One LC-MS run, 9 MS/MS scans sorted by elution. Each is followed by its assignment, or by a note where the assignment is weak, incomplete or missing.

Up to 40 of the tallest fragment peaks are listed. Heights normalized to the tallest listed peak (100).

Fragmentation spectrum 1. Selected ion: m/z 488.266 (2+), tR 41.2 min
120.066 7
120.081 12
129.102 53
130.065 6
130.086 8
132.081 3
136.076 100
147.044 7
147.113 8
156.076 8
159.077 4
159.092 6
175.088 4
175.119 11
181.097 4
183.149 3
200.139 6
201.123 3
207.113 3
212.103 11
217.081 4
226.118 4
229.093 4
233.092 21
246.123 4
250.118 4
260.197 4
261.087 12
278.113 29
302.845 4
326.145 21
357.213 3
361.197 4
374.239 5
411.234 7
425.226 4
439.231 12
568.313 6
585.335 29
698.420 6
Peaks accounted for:
| m/z | ion |
|---|---|
| 129.102 | y1-H2O |
| 130.086 | y1-NH3 |
| 136.076 | Y immonium |
| 147.113 | y1 |
| 212.103 | PN internal |
| 229.093 | NN internal |
| 250.118 | a2 |
| 260.197 | y2 |
| 261.087 | b2-NH3 |
| 278.113 | b2 |
| 326.145 | PNN internal |
| 357.213 | y3-NH3 |
| 374.239 | y3 |
| 439.231 | NLPN internal |
| 568.313 | y5-NH3 |
| 585.335 | y5 |
| 698.420 | y6 |
Best match: YNLPNNLK - secure, 99%

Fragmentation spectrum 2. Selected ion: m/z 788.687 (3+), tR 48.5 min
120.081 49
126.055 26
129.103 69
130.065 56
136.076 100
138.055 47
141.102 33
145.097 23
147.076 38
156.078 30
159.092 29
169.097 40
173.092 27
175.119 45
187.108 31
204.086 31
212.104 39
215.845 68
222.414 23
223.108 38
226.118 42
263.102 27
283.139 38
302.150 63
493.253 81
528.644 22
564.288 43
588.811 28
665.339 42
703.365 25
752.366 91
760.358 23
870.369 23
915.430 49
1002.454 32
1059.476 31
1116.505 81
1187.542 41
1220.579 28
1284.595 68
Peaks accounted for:
| m/z | ion |
|---|---|
| 120.081 | F immonium |
| 136.076 | Y immonium |
| 141.102 | PA-CO internal |
| 145.097 | TA-CO internal |
| 147.076 | a2 |
| 159.092 | W immonium |
| 169.097 | PA internal |
| 173.092 | TA internal |
| 175.119 | y1 |
| 226.118 | PAG internal |
| 283.139 | PAGG internal |
| 493.253 | y5 |
| 564.288 | y6 |
| 665.339 | y7 |
| 752.366 | y8 |
| 915.430 | y9 |
| 1002.454 | y10 |
| 1059.476 | y11 |
| 1116.505 | y12 |
| 1187.542 | y13 |
| 1284.595 | y14 |
Best match: SSSGGSSAWTATPAGGSYSTAGFGGR - probable, 90%

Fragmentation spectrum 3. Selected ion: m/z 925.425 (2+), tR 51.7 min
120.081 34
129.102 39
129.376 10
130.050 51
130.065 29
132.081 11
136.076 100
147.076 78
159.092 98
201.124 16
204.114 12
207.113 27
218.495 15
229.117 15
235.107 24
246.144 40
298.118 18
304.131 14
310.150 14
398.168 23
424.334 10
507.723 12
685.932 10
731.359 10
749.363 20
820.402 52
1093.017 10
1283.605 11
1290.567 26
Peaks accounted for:
| m/z | ion |
|---|---|
| 130.050 | y1-NH3 |
| 136.076 | Y immonium |
| 147.076 | y1 |
| 159.092 | W immonium |
| 207.113 | a2 |
| 229.117 | y2-NH3 |
| 235.107 | b2 |
| 246.144 | y2 |
| 310.150 | THA internal |
| 398.168 | b3 |
| 731.359 | b6-H2O |
| 749.363 | b6 |
| 820.402 | b7 |
| 1290.567 | b11 |
Best match: YAYLTHAPEDEWQVQ - secure, 99%

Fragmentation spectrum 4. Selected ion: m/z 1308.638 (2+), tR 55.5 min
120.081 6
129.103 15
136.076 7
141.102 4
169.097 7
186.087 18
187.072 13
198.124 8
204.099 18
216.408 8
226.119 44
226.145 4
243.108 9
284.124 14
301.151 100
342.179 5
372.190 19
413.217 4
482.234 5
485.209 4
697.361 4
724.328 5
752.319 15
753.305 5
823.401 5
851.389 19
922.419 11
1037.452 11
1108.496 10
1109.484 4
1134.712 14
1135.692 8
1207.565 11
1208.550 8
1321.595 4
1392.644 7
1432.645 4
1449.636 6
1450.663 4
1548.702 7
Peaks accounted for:
| m/z | ion |
|---|---|
| 141.102 | AP-CO internal |
| 169.097 | AP internal |
| 186.087 | y2-H2O |
| 187.072 | y2-NH3 |
| 198.124 | PQ-CO internal |
| 204.099 | y2 |
| 226.119 | PQ internal |
| 243.108 | NQ internal |
| 284.124 | y3-NH3 |
| 301.151 | y3 |
| 342.179 | NQV internal |
| 372.190 | y4 |
| 413.217 | ANQV internal |
| 724.328 | a7 |
| 752.319 | b7 |
| 851.389 | b8 |
| 922.419 | b9 |
| 1037.452 | b10 |
| 1108.496 | b11 |
| 1207.565 | b12 |
| 1321.595 | b13 |
| 1392.644 | b14 |
| 1432.645 | b15-NH3 |
| 1449.636 | b15 |
| 1548.702 | b16 |
Best match: DGVDVEHVADAVNAGVLGNANQVAPQG - secure, 99%

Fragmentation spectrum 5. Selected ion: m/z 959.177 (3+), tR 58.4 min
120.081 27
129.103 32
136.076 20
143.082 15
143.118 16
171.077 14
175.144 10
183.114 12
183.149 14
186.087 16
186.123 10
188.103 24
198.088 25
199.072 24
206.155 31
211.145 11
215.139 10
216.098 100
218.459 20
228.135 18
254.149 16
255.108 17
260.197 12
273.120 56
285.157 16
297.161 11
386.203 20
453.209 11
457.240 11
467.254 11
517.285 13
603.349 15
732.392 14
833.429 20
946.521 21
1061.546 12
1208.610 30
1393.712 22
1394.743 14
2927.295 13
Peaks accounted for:
| m/z | ion |
|---|---|
| 120.081 | F immonium |
| 129.103 | y1-H2O |
| 186.087 | AN internal |
| 186.123 | GK internal |
| 188.103 | a2 |
| 198.088 | b2-H2O |
| 199.072 | b2-NH3 |
| 215.139 | IT internal |
| 216.098 | b2 |
| 228.135 | NL internal |
| 255.108 | b3-H2O |
| 260.197 | y2 |
| 273.120 | b3 |
| 285.157 | LNG internal |
| 386.203 | b4 |
| 457.240 | b5 |
| 603.349 | y5 |
| 732.392 | y6 |
| 833.429 | y7 |
| 946.521 | y8 |
| 1061.546 | y9 |
| 1208.610 | y10 |
| 1393.712 | y12 |
Best match: NTGLANLNGISLNTVGKFDITENTQLK - probable, 90%

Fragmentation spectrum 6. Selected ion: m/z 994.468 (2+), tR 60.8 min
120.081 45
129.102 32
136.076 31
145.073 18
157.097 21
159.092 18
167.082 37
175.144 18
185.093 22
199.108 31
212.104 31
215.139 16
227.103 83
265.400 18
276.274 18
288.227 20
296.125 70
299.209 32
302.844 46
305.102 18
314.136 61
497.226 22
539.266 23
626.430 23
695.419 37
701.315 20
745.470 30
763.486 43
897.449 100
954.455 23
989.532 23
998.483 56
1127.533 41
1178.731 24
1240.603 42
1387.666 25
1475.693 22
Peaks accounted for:
| m/z | ion |
|---|---|
| 120.081 | F immonium |
| 136.076 | Y immonium |
| 701.315 | y5 |
| 897.449 | y7 |
| 998.483 | y8 |
| 1127.533 | y9 |
| 1240.603 | y10 |
| 1387.666 | y11 |
Best match: EASPESFLETPVYRDTF - probable, 90%

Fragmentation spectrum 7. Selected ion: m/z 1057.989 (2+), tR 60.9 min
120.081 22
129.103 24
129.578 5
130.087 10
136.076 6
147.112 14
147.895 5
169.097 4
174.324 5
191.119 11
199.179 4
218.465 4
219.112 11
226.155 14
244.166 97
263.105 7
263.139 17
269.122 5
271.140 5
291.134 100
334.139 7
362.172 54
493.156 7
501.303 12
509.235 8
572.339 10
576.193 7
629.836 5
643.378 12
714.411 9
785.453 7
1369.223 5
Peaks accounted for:
| m/z | ion |
|---|---|
| 120.081 | F immonium |
| 129.103 | y1-H2O |
| 130.087 | y1-NH3 |
| 136.076 | Y immonium |
| 147.112 | y1 |
| 191.119 | AF-CO internal |
| 219.112 | AF internal |
| 226.155 | y2-H2O |
| 244.166 | y2 |
| 263.139 | a2 |
| 271.140 | AAAG internal |
| 291.134 | b2 |
| 334.139 | AFD internal |
| 362.172 | b3 |
| 493.156 | FDDD internal |
| 501.303 | y5 |
| 509.235 | b4 |
| 572.339 | y6 |
| 643.378 | y7 |
| 714.411 | y8 |
| 785.453 | y9 |
Best match: (+27.99)-YVAFDDDTNGGFAAAAGSIPK - probable, 85%

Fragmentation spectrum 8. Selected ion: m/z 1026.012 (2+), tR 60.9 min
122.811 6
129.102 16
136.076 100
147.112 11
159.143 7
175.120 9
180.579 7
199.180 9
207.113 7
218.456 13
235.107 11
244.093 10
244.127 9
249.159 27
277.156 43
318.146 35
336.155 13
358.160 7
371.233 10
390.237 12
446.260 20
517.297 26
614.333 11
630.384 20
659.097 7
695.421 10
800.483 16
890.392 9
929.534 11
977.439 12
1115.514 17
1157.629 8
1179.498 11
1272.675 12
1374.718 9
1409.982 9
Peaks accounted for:
| m/z | ion |
|---|---|
| 129.102 | y1-H2O |
| 136.076 | Y immonium |
| 147.112 | y1 |
| 207.113 | YA-CO internal |
| 235.107 | YA internal |
| 244.093 | AGD internal |
| 318.146 | b3-H2O |
| 336.155 | b3 |
| 358.160 | IDE internal |
| 371.233 | y3-H2O |
| 446.260 | y4 |
| 517.297 | y5 |
| 630.384 | y6 |
| 800.483 | y8 |
| 929.534 | y9 |
| 1157.629 | y11 |
| 1272.675 | y12 |
Best match: ATYAGDVTDIDEGILAGT(+27.99)LK - uncertain, 40%

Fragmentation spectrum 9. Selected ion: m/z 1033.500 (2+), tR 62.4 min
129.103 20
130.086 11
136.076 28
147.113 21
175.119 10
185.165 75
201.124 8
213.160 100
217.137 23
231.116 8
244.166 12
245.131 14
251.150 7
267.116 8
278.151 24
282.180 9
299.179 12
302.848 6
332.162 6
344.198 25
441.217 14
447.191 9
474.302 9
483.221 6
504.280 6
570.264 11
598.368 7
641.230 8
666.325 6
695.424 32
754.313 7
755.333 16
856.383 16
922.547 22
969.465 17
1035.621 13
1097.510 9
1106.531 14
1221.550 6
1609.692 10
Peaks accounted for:
| m/z | ion |
|---|---|
| 129.103 | y1-H2O |
| 130.086 | y1-NH3 |
| 136.076 | Y immonium |
| 147.113 | y1 |
| 185.165 | a2 |
| 201.124 | LS internal |
| 213.160 | b2 |
| 217.137 | ML-CO internal |
| 231.116 | VM internal |
| 245.131 | ML internal |
| 251.150 | HL internal |
| 278.151 | y2 |
| 332.162 | MLS internal |
| 344.198 | b3 |
| 441.217 | y3 |
| 447.191 | MLSD internal |
| 570.264 | y4 |
| 755.333 | y6 |
| 856.383 | y7 |
| 969.465 | y8 |
| 1097.510 | b9 |
| 1106.531 | y9 |
| 1221.550 | y10 |
| 1609.692 | y13 |
Best match: LVMLSDWDHLTGQEYMK - probable, 90%

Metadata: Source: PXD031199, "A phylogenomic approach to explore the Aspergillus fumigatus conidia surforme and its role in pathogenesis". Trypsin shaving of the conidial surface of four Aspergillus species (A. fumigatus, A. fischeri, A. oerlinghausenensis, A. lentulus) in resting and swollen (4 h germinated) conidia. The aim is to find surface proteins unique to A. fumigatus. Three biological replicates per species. Sample details: material: conidial surface peptides (trypsin shaving); medium: potato dextrose agar. The enzyme used for digestion was trypsin. Note that the instrument was Q Exactive HF.